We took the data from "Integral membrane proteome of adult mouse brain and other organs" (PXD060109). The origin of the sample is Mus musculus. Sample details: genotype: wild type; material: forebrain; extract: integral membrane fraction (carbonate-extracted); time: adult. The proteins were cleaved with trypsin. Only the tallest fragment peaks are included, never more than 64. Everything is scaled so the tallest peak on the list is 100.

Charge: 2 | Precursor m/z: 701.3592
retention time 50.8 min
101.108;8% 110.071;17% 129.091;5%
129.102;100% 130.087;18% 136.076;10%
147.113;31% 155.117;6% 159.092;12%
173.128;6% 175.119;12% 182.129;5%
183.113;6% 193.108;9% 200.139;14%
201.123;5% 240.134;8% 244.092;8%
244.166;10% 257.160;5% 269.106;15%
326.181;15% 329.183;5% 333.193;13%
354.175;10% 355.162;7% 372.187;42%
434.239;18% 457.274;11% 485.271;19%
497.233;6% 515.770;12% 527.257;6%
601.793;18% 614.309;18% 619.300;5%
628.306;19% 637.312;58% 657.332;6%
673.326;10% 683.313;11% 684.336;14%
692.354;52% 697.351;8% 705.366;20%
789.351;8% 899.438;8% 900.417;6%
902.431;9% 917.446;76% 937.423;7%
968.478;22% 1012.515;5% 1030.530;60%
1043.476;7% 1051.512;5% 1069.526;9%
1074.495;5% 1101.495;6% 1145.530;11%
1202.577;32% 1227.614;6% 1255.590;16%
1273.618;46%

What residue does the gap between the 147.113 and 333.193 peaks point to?
The separation is 186.080, consistent with tryptophan (W) at residue mass 186.079.

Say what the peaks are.
y1 +K = 147.11; y2 +W = 333.19; y3 +T = 434.24; y5 +RD = 705.37; y7 +PD = 917.45; y8 +L = 1030.53; y8^2+ = 515.77; y10 +GD = 1202.58; y10^2+ = 601.79; y11 +A = 1273.62; y11^2+ = 637.31; b2 +KA = 200.14; b3 +G = 257.16; b4 +D = 372.19; b5 +L = 485.27; b7 +PD = 697.35; b9 +RD = 968.48; b10 +T = 1069.53; b11^2+ +W = 628.31; y1-H2O = 129.10; y1-NH3 = 130.09; y7-H2O = 899.44; y7-NH3 = 900.42; y8-H2O = 1012.52; b2-H2O = 182.13; b2-NH3 = 183.11; b3-NH3 = 240.13; b4-H2O = 354.18; b4-NH3 = 355.16; b10-H2O = 1051.51; b11-H2O^2+ = 619.30; a1 = 101.11; a5 = 457.27; precursor-H2O^2+ = 692.35; AGD internal = 244.09; Imm-W = 159.09

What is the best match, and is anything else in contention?
KAGDLPDRDTWK (confident, 99%)

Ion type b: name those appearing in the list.
b2, b3, b4, b5, b7, b9, b10 and b11.

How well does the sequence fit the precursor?
theoretical_mz=701.3597; error=-0.7 ppm.